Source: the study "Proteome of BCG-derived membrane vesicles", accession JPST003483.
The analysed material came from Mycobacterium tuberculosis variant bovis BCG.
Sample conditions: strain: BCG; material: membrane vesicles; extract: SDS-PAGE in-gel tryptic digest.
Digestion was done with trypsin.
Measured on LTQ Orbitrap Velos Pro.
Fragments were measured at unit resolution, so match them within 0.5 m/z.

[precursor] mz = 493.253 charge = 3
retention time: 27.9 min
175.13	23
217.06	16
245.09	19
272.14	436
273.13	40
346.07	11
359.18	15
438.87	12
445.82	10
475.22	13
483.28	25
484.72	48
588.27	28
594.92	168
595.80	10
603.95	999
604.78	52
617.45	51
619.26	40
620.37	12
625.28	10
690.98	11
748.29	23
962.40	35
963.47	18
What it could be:
- PFTLEPYSRDPR	very high
Modified residues: none
Chemical formula: C67H100N18O20
Backbone bonds with an ion: 4 of 11
Protein's organism: Mycobacterium tuberculosis
Observed mass: 1476.737 Da
Marked peaks:
y1 175.13
b2 245.09
y2 272.14
b5 588.27
b10-H2O++ 594.92
b10++ 603.95
y10++ 617.45